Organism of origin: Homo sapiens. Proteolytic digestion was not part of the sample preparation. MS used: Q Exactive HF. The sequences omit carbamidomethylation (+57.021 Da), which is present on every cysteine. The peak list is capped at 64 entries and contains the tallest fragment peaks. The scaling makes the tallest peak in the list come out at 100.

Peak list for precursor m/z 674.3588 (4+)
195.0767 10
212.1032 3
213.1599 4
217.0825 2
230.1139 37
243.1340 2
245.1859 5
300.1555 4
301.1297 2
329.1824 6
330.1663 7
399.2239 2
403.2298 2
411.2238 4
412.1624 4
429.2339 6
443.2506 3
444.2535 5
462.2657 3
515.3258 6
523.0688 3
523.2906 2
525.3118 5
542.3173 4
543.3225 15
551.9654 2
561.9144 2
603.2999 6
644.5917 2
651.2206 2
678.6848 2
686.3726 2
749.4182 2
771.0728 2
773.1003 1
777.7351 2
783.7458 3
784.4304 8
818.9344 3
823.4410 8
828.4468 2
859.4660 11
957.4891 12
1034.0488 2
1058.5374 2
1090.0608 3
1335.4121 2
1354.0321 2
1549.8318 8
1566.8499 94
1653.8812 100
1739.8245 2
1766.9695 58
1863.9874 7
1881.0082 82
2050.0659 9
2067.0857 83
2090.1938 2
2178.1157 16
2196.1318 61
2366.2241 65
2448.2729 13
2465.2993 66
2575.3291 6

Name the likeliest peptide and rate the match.
TQVGIEWNLSPVGRVTPKEWRNQ (prob. 99%)

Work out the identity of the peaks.
1653.8812 is y14, 1566.8499 is y13, 2067.0857 is y17, 1881.0082 is y16, 2465.2993 is y21, 2366.2241 is y20, 2196.1318 is y18, 1766.9695 is y15, 230.1139 is b2, 2178.1157 is y18-H2O, 2448.2729 is y21-NH3, 957.4891 is y7, 2050.0659 is y17-NH3, 1549.8318 is y13-NH3, 1863.9874 is y16-NH3, 329.1824 is b3, 603.2999 is y4, 300.1555 is int GIE, 1090.0608 is y18-NH3++, 212.1032 is b2-H2O, 551.9654 is y14+++, 301.1297 is int WN, 399.2239 is int VGIE, 243.1340 is int IE, 1034.0488 is y17++, 1058.5374 is y8

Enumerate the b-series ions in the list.
b2 and b3.

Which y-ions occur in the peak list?
y4, y7, y8, y13, y14, y15, y16, y17, y18, y20 and y21.

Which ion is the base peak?
The annotation at m/z 1653.8812 is y14, which stands for the last 14 residues (SPVGRVTPKEWRNQ), charge 1+.